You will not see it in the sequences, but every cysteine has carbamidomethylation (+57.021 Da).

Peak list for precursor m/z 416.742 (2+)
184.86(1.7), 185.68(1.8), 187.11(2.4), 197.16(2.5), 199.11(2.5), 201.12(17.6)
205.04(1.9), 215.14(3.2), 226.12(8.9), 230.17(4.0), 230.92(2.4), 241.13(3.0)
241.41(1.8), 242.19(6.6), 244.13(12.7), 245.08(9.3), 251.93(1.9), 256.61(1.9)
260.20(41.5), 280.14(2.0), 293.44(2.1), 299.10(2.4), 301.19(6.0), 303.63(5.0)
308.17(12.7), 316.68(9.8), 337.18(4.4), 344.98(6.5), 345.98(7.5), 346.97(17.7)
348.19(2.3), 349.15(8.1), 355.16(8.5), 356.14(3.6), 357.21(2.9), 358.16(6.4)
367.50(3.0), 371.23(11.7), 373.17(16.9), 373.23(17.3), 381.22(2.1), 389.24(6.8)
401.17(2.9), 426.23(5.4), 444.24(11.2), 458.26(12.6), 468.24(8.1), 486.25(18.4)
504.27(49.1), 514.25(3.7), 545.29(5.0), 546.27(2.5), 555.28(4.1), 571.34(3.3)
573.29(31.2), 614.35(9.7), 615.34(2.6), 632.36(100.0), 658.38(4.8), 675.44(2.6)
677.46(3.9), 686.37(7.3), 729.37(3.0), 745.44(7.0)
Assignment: SLKDEIK (99%)
Modified residues: none
Explained intensity: 73%
Bonds covered: 6 of 6
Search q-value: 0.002
Protein's organism: Chaetomium thermophilum
Neutral mass: 831.469 Da
Fragment annotation:
201.12,b(2)
242.19,y(2)-H2O
244.13,KD internal
245.08,DE internal
260.20,y(2)
308.17,y(5)-NH3++
316.68,y(5)++
355.16,KDE-H2O internal
357.21,LKD internal
358.16,DEI internal
371.23,y(3)-H2O
373.17,KDE internal
373.23,y(6)++
389.24,y(3)
426.23,b(4)-H2O
444.24,b(4)
486.25,y(4)-H2O
504.27,y(4)
545.29,a(5)
555.28,b(5)-H2O
573.29,b(5)
614.35,y(5)-H2O
615.34,y(5)-NH3
632.36,y(5)
686.37,b(6)
745.44,y(6)

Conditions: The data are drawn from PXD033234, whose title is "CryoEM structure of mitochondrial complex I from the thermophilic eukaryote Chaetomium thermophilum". This one is from Thermochaetoides thermophila. Experimental condition: material: purified mitochondrial complex I. The protein sample was treated with trypsin for digestion. Instrument = Orbitrap Fusion Lumos; fragmentation = HCD.